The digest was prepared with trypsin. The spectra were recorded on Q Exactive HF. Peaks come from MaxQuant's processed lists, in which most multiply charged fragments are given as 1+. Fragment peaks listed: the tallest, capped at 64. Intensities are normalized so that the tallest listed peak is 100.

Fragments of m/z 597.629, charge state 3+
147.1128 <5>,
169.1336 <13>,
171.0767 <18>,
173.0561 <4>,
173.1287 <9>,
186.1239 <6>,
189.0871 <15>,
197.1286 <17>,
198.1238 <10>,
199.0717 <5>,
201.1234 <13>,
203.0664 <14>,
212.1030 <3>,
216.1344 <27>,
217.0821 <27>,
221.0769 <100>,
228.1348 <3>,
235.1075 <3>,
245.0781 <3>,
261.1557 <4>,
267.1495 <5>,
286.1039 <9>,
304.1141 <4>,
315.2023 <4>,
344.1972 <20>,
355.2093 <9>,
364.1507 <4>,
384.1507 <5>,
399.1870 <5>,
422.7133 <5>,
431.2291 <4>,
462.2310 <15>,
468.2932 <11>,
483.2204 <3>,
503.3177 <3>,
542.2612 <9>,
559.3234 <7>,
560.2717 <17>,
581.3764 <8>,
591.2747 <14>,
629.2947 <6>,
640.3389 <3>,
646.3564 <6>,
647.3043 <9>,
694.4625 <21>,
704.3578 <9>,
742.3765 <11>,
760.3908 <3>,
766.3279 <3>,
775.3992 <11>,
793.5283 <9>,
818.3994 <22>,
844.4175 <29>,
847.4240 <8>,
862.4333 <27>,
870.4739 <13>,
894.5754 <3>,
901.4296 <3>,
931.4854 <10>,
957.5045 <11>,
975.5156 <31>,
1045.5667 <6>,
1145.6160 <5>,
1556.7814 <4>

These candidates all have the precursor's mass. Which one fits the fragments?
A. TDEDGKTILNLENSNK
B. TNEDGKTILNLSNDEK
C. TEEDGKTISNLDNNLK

Best fit: A
Matching b and y ions: 9 for A, 2 for B and 1 for C.

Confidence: firm, 99%
Ions assigned: 147.1128 y(1)+, 261.1557 y(2)+, 462.2310 y(4)+, 591.2747 y(5)+, 704.3578 y(6)+, 818.3994 y(7)+, 931.4854 y(8)+, 1145.6160 y(10)+, 217.0821 b(2)+, 1556.7814 y(14)-H2O+, 199.0717 b(2)-H2O+, 189.0871 a(2)+